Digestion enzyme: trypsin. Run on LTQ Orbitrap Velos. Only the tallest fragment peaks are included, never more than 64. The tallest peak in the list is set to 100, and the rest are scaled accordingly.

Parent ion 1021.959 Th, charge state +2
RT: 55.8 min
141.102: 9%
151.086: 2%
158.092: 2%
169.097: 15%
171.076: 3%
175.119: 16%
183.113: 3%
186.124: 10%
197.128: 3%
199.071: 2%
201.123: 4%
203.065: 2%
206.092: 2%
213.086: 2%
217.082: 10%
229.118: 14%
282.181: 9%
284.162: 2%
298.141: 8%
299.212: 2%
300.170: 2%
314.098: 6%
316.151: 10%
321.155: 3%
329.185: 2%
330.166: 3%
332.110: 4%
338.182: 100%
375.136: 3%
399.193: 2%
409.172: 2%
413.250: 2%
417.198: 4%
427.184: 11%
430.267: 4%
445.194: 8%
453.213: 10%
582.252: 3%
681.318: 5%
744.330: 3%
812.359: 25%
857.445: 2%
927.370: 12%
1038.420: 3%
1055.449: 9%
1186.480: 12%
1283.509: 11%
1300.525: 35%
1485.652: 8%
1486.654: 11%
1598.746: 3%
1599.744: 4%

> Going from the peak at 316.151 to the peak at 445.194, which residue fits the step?
The gap amounts to 129.043; the matching residue is glutamate (E) at residue mass 129.043.

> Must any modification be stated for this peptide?
Yes, the peptide is modified: carbamidomethylation on K6.

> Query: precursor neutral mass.
Mass (neutral) 2041.903 Da, computed as (m/z − 1.00728) × 2.

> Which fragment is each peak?
175.119 = y1 +R | 338.182 = y2 +Y | 453.213 = y3 +D | 582.252 = y4 +E | 681.318 = y5 +V | 812.359 = y6 +M | 927.370 = y7 +D | 1055.449 = y8 +Q | 1186.480 = y9 +M | 1300.525 = y10 +N | 1485.652 = y11 +K[Carbamidomethyl] | 1598.746 = y12 +L | 229.118 = b2 +LD | 316.151 = b3 +S | 445.194 = b4 +E | 857.445 = b7 +LK[Carbamidomethyl]N | 158.092 = y1-NH3 | 321.155 = y2-NH3 | 1038.420 = y8-NH3 | 1283.509 = y10-NH3 | 298.141 = b3-H2O | 427.184 = b4-H2O | 201.123 = a2 | 417.198 = a4 | 199.071 = internal-SE-H2O | 203.065 = internal-DS | 217.082 = internal-SE | 314.098 = internal-DSE-H2O | 330.166 = internal-SEL | 332.110 = internal-DSE | 375.136 = internal-MQD | 413.250 = internal-LK[Carbamidomethyl]N | 1486.654 = y11 M+1 | 1599.744 = y12 M+1

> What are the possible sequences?
LDSELK[Carbamidomethyl]NMQDMVEDYR, 90%

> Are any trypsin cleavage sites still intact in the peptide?
Missed sites: 0.